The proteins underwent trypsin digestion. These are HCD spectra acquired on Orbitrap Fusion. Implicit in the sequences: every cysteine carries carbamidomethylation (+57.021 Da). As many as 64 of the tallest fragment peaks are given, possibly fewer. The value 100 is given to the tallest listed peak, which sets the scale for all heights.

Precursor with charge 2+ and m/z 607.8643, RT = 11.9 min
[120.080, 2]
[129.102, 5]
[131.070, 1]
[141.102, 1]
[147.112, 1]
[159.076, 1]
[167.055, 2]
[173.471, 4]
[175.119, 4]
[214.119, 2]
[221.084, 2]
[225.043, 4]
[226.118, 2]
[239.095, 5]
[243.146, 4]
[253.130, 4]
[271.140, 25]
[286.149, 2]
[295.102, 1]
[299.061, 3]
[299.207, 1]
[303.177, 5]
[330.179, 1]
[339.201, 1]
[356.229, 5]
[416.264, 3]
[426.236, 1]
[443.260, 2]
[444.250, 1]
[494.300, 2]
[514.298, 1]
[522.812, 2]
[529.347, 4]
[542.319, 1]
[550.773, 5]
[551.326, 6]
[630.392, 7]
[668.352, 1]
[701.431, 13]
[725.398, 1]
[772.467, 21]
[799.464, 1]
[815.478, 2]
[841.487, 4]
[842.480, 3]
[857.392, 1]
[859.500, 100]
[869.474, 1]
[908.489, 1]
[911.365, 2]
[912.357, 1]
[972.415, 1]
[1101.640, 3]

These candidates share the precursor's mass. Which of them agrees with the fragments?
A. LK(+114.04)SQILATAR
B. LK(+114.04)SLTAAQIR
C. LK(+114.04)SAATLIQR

The answer is C. In terms of matched b and y ions, the counts are 7 for A, 9 for B and 14 for C.

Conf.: 0.99
Identified fragments:
| m/z | ion |
|---|---|
| 859.500 | y8 |
| 772.467 | y7 |
| 701.431 | y6 |
| 630.392 | y5 |
| 551.326 | y9++ |
| 303.177 | y2 |
| 356.229 | b2 |
| 175.119 | y1 |
| 841.487 | y8-H2O |
| 529.347 | y4 |
| 1101.640 | y9 |
| 416.264 | y3 |
| 842.480 | y8-NH3 |
| 443.260 | b3 |
| 286.149 | y2-NH3 |
| 542.319 | y9-H2O++ |
| 799.464 | b7 |
| 426.236 | b3-NH3 |
| 514.298 | b4 |
| 159.076 | internal-SA |
| 339.201 | b2-NH3 |
| 330.179 | internal-K(+114.04)S |